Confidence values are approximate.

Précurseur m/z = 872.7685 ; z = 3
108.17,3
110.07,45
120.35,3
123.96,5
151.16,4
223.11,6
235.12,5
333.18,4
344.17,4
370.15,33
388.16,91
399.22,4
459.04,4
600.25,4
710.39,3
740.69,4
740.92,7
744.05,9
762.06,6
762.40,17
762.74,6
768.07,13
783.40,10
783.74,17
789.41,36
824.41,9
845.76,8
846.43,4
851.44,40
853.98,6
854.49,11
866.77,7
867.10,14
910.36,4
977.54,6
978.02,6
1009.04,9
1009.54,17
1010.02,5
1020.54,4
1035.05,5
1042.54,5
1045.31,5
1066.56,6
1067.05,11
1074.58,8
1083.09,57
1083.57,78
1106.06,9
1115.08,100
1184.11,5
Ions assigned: {"y20++": 1115.08, "b3": 388.16, "y20-CH4SO++": 1083.09, "imm. H": 110.07, "p-CH4SO+++": 851.44, "y21+++": 789.41, "b3-H2O": 370.15, "y18++ isotope": 1009.54, "p-NH3+++": 867.10, "y16++ isotope": 854.49, "y20-H2O++": 1106.06, "y18++": 1009.04, "y14++": 740.92, "p-H2O+++": 866.77, "y16++": 853.98, "a2": 223.11, "y19++": 1066.56, "int HP": 235.12, "y3": 333.18, "b5": 600.25, "b7": 910.36}
Shortlist:
1. SYHPDYM(+15.99)PEATRPVKVGPNKGEK (confidence 0.90)
Formula: C115H178N32O36S
Precursor error: +1.3 ppm
Explained intensity: 65%
Bonds covered: 7 of 22
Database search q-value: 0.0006
Measured neutral mass: 2615.284 Da

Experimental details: The biological material was derived from Desulfofundulus sp. TPOSR. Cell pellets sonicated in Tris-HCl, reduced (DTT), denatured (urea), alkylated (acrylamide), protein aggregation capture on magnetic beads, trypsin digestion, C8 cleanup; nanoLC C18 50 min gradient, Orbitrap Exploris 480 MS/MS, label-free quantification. Protease: trypsin. Setup: Orbitrap Exploris 480, HCD.